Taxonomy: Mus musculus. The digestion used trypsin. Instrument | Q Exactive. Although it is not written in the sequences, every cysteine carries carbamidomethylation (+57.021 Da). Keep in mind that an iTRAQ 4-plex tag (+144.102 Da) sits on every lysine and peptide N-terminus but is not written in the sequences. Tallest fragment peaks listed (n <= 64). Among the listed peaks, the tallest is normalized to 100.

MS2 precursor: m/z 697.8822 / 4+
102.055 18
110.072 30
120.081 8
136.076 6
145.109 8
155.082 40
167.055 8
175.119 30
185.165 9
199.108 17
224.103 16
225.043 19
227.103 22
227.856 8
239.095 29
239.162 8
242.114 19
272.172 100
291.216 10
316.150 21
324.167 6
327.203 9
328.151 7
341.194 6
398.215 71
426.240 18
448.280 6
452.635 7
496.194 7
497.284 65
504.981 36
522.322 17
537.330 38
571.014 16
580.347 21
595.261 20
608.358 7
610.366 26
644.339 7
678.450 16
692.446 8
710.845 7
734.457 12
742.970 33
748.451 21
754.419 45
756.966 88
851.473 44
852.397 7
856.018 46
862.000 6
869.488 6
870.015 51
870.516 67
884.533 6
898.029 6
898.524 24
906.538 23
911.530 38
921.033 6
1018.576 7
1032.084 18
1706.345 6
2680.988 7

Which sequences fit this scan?
FRKPSRLPLEPETPGSLVGS(ph)PR (high, 99%)

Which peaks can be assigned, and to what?
| m/z | ion |
|---|---|
| 175.119 | y1 |
| 272.172 | y2 |
| 496.194 | y4 |
| 595.261 | y5 |
| 852.397 | y8 |
| 448.280 | b2 |
| 692.446 | b9 2+ |
| 756.966 | b10 2+ |
| 504.981 | b10 3+ |
| 537.330 | b11 3+ |
| 870.015 | b12 2+ |
| 580.347 | b12 3+ |
| 341.194 | y3-H3PO4 |
| 398.215 | y4-H3PO4 |
| 497.284 | y5-H3PO4 |
| 610.366 | y6-H3PO4 |
| 754.419 | y8-H3PO4 |
| 851.473 | y9-H3PO4 |
| 426.240 | y9-H3PO4 2+ |
| 522.322 | b6-NH3 2+ |
| 748.451 | b10-NH3 2+ |
| 911.530 | b13-H2O 2+ |
| 1032.084 | b16-H2O 2+ |
| 155.082 | internal PG |
| 199.108 | internal TP |
| 224.103 | internal PGS-H2O |
| 227.103 | internal EP |
| 242.114 | internal PGS |
| 328.151 | internal PET |
| 102.055 | Imm-E |
| 120.081 | Imm-F |
| 145.109 | whole tag |
| 870.516 | b12 2+ iso1 |

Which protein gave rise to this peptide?
KICSTOR complex protein SZT2 (Szt2, A2A9C3), residues 3211 to 3232 (not unique: other genes encoding it, 1).

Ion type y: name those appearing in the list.
y1, y2, y4, y5 and y8.